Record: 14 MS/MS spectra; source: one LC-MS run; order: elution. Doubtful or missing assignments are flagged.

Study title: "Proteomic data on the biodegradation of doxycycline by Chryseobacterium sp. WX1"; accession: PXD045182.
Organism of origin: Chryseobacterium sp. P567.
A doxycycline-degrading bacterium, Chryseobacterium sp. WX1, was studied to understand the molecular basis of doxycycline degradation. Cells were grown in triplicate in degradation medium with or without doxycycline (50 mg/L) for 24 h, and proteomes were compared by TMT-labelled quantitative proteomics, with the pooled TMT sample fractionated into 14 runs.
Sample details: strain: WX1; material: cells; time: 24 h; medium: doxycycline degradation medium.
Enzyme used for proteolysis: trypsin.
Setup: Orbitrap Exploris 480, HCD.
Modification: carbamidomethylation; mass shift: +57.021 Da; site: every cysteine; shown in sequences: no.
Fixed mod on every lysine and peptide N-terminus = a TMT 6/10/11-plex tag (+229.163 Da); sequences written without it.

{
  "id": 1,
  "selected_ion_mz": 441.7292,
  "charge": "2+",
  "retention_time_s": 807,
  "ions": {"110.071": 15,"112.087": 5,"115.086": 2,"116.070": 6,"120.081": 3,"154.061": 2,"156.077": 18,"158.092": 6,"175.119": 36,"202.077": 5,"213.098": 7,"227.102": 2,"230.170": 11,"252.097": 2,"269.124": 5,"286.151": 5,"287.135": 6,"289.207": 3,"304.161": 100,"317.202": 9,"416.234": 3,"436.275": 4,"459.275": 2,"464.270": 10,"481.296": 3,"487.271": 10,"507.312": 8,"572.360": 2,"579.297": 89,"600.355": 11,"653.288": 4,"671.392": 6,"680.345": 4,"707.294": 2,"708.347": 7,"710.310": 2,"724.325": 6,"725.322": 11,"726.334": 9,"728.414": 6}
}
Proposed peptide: no peptide assigned
Precursor neutral mass: 881.444 Da

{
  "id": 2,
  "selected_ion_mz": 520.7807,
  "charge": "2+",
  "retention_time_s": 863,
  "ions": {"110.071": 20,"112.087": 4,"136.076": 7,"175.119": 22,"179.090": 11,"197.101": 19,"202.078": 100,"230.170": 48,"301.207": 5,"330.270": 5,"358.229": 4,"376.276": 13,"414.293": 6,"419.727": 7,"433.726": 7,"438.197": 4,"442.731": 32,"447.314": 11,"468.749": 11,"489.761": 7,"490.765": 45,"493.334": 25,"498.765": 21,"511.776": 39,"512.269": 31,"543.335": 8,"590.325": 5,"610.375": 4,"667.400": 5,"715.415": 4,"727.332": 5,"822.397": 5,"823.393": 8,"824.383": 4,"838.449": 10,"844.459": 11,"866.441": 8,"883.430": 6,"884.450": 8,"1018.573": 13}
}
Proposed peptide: unidentified
Precursor neutral mass: 1039.547 Da

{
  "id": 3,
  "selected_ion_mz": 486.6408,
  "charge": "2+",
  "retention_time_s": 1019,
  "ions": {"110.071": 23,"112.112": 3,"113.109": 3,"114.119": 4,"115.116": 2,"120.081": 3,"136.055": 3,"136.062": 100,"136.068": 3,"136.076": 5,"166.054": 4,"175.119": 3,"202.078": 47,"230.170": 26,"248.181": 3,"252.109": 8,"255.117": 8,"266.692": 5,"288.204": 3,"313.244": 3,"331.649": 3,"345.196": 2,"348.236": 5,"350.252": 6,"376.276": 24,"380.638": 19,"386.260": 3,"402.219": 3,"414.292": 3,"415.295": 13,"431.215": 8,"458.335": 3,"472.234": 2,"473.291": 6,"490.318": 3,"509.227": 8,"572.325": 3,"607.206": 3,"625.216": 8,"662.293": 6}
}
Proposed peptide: unidentified
Precursor neutral mass: 971.267 Da

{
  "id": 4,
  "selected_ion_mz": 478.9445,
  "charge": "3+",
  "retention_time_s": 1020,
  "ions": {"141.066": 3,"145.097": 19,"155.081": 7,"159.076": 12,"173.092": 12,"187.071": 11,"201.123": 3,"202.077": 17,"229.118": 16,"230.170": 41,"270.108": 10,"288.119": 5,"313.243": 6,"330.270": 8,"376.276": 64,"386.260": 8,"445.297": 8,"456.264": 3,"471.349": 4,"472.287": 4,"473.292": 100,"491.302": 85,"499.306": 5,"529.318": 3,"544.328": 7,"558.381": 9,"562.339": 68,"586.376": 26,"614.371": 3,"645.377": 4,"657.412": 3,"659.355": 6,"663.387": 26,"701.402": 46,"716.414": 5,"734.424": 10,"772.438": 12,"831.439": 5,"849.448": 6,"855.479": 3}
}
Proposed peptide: TAQEITGEK
Estimated confidence: 75%
Precursor neutral mass: 1433.812 Da
Peak annotations: 230.170 (cleaved tag); 270.108 (internal TGE-H2O); 288.119 (internal TGE); 376.276 (y1); 544.328 (y3-H2O); 562.339 (y3); 645.377 (y4-H2O); 659.355 (b4); 663.387 (y4); 772.438 (b5); 855.479 (b6-H2O)

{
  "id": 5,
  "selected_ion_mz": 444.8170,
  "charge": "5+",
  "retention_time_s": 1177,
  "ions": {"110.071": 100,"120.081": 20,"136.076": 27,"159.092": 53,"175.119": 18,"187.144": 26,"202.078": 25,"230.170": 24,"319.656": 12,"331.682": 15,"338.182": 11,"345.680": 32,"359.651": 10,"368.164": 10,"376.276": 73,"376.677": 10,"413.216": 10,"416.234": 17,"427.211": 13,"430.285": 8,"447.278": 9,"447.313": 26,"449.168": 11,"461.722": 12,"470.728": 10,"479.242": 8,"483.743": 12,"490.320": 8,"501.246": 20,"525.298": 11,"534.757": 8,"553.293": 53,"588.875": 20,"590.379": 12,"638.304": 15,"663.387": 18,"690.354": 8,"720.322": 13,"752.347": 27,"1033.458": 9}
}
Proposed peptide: GEHHYSQWTINHYYR
Estimated confidence: 99%
Formula: C99[13C]4H139N28[15N]O27 | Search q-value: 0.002 | Precursor neutral mass: 2219.049 Da
Peak annotations: 110.071 (imm(H)); 136.076 (imm(Y)); 159.092 (imm(W)); 175.119 (y1); 230.170 (cleaved tag); 319.656 (y4²⁺); 338.182 (y2); 345.680 (b4²⁺); 368.164 (y5-NH3²⁺); 376.677 (y5²⁺); 416.234 (b2); 427.211 (b5²⁺); 461.722 (b6-H2O²⁺); 470.728 (b6²⁺); 483.743 (y7²⁺); 501.246 (y3); 525.298 (a3); 534.757 (b7²⁺); 553.293 (b3); 638.304 (y4); 690.354 (b4); 752.347 (y5)

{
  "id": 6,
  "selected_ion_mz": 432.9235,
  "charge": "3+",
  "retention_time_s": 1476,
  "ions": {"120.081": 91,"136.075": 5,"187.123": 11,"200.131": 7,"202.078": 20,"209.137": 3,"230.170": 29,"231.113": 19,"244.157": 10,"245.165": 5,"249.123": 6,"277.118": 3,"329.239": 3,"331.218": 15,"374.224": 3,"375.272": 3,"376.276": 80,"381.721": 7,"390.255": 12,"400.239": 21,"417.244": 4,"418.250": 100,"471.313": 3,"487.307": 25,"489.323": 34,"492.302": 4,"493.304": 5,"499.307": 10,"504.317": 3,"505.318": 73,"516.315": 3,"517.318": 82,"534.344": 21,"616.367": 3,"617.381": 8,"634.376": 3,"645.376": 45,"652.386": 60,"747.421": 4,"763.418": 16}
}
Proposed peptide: TSVQFEK
Estimated confidence: 90%
Formula: C53[13C]8H99N11[15N]2O17 | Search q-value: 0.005 | Precursor neutral mass: 1295.749 Da
Peak annotations: 120.081 (imm(F)); 230.170 (cleaved tag); 244.157 (y2-H2O²⁺); 249.123 (internal FE-CO); 277.118 (internal FE); 331.218 (b1); 376.276 (y1); 381.721 (y4-H2O²⁺); 390.255 (a2); 400.239 (b2-H2O); 418.250 (b2); 487.307 (y2-H2O); 489.323 (a3); 499.307 (b3-H2O); 505.318 (y2); 517.318 (b3); 617.381 (a4); 634.376 (y3-H2O); 645.376 (b4); 652.386 (y3); 763.418 (y4-NH3)

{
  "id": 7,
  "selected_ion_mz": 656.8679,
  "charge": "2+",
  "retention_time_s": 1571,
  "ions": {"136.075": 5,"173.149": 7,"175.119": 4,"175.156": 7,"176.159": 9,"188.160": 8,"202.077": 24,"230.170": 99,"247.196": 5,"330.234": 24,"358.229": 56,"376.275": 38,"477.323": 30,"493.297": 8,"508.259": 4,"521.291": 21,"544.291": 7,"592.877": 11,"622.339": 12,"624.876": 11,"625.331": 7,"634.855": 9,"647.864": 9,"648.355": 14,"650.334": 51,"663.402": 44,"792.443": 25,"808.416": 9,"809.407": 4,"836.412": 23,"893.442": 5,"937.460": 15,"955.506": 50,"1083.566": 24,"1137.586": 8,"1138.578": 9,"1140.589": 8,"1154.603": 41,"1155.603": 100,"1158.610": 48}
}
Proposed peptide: no peptide assigned
Precursor neutral mass: 1311.721 Da

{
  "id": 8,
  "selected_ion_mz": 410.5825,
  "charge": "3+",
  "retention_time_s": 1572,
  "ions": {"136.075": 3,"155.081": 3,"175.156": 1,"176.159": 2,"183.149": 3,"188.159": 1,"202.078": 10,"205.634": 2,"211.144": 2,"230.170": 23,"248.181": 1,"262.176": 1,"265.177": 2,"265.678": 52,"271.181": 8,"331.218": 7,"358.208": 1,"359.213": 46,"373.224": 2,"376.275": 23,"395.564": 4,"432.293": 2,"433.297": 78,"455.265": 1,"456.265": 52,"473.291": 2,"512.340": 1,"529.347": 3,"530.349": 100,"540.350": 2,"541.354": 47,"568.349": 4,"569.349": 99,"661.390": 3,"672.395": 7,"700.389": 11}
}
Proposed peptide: EPIMPGK
Estimated confidence: 90%
Formula: C50[13C]8H98N10[15N]2O14S | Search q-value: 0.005 | Precursor neutral mass: 1228.726 Da
Peak annotations: 155.081 (internal PG); 183.149 (internal PI-CO); 211.144 (internal PI); 230.170 (cleaved tag); 265.678 (y3²⁺); 331.218 (a1); 359.213 (b1); 376.275 (y1); 433.297 (y2); 456.265 (b2); 512.340 (y3-H2O); 530.349 (y3); 541.354 (a3); 569.349 (b3); 661.390 (y4); 672.395 (a4); 700.389 (b4)

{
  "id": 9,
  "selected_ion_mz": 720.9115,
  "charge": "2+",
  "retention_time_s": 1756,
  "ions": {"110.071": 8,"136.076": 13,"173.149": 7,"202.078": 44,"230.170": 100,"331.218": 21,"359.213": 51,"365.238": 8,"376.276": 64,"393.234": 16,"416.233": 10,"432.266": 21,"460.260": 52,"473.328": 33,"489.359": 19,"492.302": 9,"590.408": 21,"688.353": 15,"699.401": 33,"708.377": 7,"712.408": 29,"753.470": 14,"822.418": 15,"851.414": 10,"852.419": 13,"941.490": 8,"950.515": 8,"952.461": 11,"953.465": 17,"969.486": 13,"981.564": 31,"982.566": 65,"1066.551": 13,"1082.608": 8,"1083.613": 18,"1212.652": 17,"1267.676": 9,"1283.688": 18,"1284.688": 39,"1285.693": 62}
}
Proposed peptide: ETPMYTIK
Estimated confidence: 90%
Formula: C60[13C]8H111N11[15N]2O18S | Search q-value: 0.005 | Precursor neutral mass: 1439.808 Da
Peak annotations: 136.076 (imm(Y)); 230.170 (cleaved tag); 331.218 (a1); 359.213 (b1); 376.276 (y1); 432.266 (a2); 460.260 (b2); 489.359 (y2); 590.408 (y3); 688.353 (b4); 753.470 (y4); 851.414 (b5); 952.461 (b6); 981.564 (y6); 1082.608 (y7)

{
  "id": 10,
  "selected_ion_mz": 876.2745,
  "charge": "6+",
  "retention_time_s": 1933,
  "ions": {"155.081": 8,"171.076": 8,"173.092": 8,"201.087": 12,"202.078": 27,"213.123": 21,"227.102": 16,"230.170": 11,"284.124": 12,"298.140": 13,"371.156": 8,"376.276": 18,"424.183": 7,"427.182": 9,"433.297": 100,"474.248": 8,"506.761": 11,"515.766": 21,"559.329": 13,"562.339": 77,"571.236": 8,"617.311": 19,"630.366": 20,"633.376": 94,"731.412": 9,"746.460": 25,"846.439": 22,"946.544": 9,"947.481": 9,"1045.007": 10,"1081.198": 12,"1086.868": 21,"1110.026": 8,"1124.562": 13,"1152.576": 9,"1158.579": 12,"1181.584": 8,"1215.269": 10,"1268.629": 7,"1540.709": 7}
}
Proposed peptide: no peptide assigned
Precursor neutral mass: 5251.603 Da

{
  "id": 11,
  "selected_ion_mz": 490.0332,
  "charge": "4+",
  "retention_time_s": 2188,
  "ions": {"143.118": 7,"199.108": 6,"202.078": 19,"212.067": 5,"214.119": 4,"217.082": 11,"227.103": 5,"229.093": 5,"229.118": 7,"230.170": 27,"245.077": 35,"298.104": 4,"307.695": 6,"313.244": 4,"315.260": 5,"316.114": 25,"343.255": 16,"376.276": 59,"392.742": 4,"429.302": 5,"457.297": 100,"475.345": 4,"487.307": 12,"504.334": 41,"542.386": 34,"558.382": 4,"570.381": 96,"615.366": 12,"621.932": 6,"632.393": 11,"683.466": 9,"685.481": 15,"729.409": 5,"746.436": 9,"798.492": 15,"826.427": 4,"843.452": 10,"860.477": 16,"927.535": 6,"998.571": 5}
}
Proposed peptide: INILDEAVNNQQK
Estimated confidence: 99%
Formula: C79[13C]8H147N21[15N]2O27 | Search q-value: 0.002 | Precursor neutral mass: 1956.104 Da
Peak annotations: 214.119 (internal VN); 217.082 (internal DE-CO); 229.093 (internal NN); 229.118 (internal LD); 230.170 (cleaved tag); 245.077 (internal DE); 298.104 (internal DEA-H2O); 315.260 (a1); 316.114 (internal DEA); 343.255 (b1); 376.276 (y1); 429.302 (a2); 457.297 (b2); 487.307 (y2-NH3); 504.334 (y2); 542.386 (a3); 570.381 (b3); 615.366 (y3-NH3); 632.393 (y3); 683.466 (b4); 729.409 (y4-NH3); 746.436 (y4); 798.492 (b5); 843.452 (y5-NH3); 860.477 (y5); 927.535 (b6); 998.571 (b7)

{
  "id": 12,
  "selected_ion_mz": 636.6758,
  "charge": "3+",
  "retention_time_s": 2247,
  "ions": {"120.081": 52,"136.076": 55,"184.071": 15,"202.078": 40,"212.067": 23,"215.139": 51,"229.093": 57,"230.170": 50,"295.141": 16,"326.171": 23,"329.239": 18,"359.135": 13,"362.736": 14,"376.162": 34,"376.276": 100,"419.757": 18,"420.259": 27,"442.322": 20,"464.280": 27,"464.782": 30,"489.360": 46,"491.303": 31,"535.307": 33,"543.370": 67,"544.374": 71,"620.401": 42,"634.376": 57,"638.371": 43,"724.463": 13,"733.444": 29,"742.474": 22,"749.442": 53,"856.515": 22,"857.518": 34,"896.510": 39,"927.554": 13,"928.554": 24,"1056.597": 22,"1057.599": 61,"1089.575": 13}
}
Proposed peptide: TGFVVTDASYFDK
Estimated confidence: 90%
Formula: C83[13C]8H136N16[15N]2O26 | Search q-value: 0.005 | Precursor neutral mass: 1907.006 Da
Peak annotations: 120.081 (imm(F)); 136.076 (imm(Y)); 230.170 (cleaved tag); 376.276 (y1); 491.303 (y2); 535.307 (b3); 634.376 (b4); 638.371 (y3); 733.444 (b5); 1089.575 (b9-H2O)

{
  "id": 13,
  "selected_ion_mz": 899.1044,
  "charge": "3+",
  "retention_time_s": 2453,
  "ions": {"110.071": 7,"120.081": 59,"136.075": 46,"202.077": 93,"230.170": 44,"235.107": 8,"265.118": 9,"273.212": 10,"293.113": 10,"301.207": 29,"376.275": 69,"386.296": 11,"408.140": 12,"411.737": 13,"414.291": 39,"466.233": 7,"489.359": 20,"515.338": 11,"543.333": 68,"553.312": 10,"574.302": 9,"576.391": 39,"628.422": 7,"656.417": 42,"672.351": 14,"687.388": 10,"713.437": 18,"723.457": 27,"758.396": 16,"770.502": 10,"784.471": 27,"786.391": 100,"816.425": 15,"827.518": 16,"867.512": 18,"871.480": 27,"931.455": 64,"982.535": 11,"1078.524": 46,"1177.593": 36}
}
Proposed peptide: TENLEDFVYEDEDGSFSIK
Estimated confidence: 99%
Formula: C114[13C]8H181N23[15N]2O43 | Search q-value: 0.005 | Precursor neutral mass: 2694.291 Da
Peak annotations: 120.081 (imm(F)); 136.075 (imm(Y)); 230.170 (cleaved tag); 235.107 (internal SF); 265.118 (internal YE-CO); 293.113 (internal YE); 376.275 (y1); 408.140 (internal YED); 489.359 (y2); 574.302 (b3); 576.391 (y3); 687.388 (b4); 723.457 (y4); 816.425 (b5); 867.512 (y6); 931.455 (b6); 982.535 (y7); 1078.524 (b7); 1177.593 (b8)

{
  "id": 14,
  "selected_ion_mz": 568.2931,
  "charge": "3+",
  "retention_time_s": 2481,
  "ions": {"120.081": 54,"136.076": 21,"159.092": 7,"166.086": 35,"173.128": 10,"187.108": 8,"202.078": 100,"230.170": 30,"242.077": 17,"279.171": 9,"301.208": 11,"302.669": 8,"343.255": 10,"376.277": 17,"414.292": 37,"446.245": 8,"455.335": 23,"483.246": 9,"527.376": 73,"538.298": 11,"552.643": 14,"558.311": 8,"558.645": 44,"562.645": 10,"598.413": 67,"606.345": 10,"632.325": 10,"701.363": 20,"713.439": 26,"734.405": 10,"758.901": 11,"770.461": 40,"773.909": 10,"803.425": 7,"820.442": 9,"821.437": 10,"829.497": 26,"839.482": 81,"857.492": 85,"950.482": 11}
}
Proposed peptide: DTWQEIYYSLR
Estimated confidence: 45%
Precursor neutral mass: 1701.857 Da
Peak annotations: 136.076 (imm(Y)); 159.092 (imm(W)); 230.170 (cleaved tag); 446.245 (b2); 538.298 (y4); 632.325 (b3); 701.363 (y5)